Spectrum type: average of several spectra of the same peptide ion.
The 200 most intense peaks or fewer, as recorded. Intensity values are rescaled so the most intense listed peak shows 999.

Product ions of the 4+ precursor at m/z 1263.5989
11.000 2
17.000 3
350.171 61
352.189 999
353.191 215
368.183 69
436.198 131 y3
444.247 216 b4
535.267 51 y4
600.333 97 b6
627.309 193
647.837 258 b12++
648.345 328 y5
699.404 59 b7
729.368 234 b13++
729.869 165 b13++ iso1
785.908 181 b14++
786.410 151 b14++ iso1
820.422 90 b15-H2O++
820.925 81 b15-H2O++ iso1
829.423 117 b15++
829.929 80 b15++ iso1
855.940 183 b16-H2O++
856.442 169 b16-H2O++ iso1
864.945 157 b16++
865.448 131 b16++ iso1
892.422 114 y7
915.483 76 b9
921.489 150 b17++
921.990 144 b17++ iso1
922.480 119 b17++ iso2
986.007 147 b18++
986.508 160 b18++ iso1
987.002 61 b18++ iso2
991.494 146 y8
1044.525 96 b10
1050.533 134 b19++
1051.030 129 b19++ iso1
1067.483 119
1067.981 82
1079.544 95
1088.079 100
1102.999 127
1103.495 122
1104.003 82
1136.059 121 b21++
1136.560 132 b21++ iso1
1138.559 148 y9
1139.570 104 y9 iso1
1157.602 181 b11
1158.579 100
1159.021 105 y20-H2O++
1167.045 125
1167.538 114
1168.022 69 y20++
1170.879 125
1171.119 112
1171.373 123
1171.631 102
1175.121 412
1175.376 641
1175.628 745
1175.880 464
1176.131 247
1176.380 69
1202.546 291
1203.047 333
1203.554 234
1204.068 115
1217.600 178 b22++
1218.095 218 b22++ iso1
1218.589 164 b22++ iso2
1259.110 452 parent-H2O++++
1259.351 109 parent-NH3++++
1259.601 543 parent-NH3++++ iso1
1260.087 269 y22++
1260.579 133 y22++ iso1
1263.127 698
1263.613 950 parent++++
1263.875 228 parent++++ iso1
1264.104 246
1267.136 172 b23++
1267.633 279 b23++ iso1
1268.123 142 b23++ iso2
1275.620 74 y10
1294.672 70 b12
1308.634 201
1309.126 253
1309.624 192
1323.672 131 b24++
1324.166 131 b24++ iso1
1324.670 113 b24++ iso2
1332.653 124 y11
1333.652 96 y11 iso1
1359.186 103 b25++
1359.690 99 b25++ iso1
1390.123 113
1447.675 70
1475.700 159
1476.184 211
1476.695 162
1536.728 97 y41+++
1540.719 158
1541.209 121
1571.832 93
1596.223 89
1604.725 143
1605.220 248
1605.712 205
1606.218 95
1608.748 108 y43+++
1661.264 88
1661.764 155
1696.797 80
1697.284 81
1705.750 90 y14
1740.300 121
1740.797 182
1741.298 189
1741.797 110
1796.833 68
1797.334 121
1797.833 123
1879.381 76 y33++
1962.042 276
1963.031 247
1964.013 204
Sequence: KVTDGVVTDEIHYLSAIEEGNYVIAQAN[Deamidated]SN[Deamidated]LDEEGHFVEDLVTC[Carbamidomethyl]R
Reliability: very high, 98%
Elemental formula: C218H336N56O80S; From protein: DNA-directed RNA polymerase subunit beta (rpoB, P0A8V2); Location: 593-637; Species: Escherichia coli

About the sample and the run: The sample was sourced from Escherichia coli. MS2 fragmentation method: HCD.